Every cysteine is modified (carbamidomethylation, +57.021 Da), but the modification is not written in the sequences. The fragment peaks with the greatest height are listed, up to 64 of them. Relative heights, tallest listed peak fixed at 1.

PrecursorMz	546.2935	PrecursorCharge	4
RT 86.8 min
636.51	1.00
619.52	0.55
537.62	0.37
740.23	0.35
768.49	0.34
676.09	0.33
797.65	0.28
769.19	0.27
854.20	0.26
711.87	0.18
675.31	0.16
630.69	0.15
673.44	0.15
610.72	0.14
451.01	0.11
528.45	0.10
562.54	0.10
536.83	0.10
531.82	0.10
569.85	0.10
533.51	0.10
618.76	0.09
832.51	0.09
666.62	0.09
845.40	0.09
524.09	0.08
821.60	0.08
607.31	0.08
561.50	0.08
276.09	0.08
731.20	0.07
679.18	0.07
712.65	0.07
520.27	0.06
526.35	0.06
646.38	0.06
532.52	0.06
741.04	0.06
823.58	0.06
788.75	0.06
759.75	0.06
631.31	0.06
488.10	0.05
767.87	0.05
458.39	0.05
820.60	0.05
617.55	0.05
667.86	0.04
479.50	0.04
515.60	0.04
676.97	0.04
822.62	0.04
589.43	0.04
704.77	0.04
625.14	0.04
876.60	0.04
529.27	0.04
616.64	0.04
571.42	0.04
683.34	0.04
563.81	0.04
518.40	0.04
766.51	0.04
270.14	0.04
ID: FQSLLNELNLEHHQPLNK(+8.01)
How sure: very high, 99%
Calculated monoisotopic mass: 2181.1422 Da
Mass error: +1.2 ppm
Cleavages seen: 8 of 17
Precursor neutral mass: 2181.145 Da
Residues the ladder does not order: F1-Q2, S3-L4, L10-H13, Q14-K18
Peak labels:
276.09	b(2)
451.01	y(11)+++
562.54	y(9)++
569.85	y(14)+++
607.31	y(5)
619.52	y(10)++
636.51	y(16)+++
676.09	y(11)++
740.23	y(12)++
797.65	y(13)++
832.51	b(7)
854.20	y(14)++

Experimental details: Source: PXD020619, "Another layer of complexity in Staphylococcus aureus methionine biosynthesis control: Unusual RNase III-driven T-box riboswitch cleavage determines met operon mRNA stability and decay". The biological material was derived from Staphylococcus aureus subsp. aureus str. Newman. Protease for the digest: trypsin. Which fragmentation method? CID. Low-resolution MS/MS; allow 0.5 m/z on fragment masses.